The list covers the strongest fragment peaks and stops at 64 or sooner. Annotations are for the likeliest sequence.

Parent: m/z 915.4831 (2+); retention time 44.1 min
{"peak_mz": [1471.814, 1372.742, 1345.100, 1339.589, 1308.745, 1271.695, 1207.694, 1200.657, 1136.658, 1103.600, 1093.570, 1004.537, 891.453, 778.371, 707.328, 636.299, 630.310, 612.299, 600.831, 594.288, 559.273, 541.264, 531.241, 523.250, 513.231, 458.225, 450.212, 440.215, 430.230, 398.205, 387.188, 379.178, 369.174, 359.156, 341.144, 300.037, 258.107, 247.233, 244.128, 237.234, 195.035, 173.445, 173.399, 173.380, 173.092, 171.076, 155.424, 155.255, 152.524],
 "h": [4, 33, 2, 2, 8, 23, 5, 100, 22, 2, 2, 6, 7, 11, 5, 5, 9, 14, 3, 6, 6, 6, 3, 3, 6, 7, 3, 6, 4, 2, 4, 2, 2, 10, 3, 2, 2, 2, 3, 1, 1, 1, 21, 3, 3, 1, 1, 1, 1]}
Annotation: 379.178 y3 +M[Oxidation]GR | 450.212 y4 +A | 636.299 y5 +W | 707.328 y6 +A | 778.371 y7 +A | 891.453 y8 +L | 1004.537 y9 +L | 1103.600 y10 +V | 1200.657 y11 +P | 600.831 y11++ | 1271.695 y12 +A | 1372.742 y13 +T | 1471.814 y14 +V | 173.092 b2 +TA | 244.128 b3 +A | 359.156 b4 +D | 458.225 b5 +V | 559.273 b6 +T | 630.310 b7 +A | 1136.658 y11-CH4SO | 1207.694 y12-CH4SO | 1308.745 y13-CH4SO | 341.144 b4-H2O | 440.215 b5-H2O | 541.264 b6-H2O | 612.299 b7-H2O | 430.230 a5 | 258.107 internal AAD | 387.188 internal ADVT
First choice: TAADVTAPVLLAAWAM[Oxidation]GR
Assignment confidence: 99%
Modifications: oxidation on M16
Elemental formula: C81H132N22O24S
Calculated mass: 1828.9506 Da
Matched intensity: 83%
Cleavages seen: 14 of 17
From protein: Prolipoprotein diacylglyceryl transferase (lgt, A0A0D8FWM8)
Location: 117-134
Protein's organism: Ferrimicrobium acidiphilum
Residues the ladder does not order: T1-A2, M16-R18

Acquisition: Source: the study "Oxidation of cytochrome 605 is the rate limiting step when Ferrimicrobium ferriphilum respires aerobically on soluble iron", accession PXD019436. Origin (species): Ferrimicrobium acidiphilum DSM 19497. Experimental condition: run type: fraction series; strain: DSM 19497; material: cells; fraction: basic reverse phase fraction 05. Proteolytic enzyme: trypsin. Instrument: Orbitrap Fusion (fragmentation by HCD).